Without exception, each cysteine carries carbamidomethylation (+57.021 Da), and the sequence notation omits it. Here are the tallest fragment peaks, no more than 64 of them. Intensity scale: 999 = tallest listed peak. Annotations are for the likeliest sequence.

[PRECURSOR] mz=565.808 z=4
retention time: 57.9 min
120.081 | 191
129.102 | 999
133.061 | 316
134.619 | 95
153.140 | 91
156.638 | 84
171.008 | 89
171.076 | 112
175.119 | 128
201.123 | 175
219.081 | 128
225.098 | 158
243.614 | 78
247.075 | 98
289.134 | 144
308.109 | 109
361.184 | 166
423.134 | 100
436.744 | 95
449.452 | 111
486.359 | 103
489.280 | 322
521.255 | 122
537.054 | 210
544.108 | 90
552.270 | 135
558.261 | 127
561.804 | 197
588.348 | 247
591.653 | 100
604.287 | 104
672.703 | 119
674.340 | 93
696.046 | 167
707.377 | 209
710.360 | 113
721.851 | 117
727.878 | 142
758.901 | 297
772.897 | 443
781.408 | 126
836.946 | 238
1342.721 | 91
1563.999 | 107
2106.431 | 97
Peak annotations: 175.119 is y1, 361.184 is y3, 489.280 is y4, 588.348 is y5, 537.054 is y20(4+), 707.377 is b14(2+), 772.897 is b15(2+), 836.946 is b16(2+), 696.046 is b20(3+), 201.123 is a2
Hits:
#1 DLSGRETIARVTGGMKVKADR: highly likely, 90%
Monoisotopic mass: 2259.2117 Da
Bonds covered: 7 of 20
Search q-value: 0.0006
Organism: Trichoplusia ni
Neutral mass: 2259.203 Da
Stretches of unproven order: L2-G14, A19-D20

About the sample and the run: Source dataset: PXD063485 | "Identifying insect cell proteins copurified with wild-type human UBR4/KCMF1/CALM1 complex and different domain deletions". The sample originates from Trichoplusia ni. Recorded for this sample: strain: High Five cells; material: purified recombinant human UBR4/KCMF1/CALM1 complex with copurified insect proteins; extract: HisTrap affinity and size-exclusion purification. The enzyme used for digestion was Asp-N. Setup: Orbitrap Exploris 480, HCD.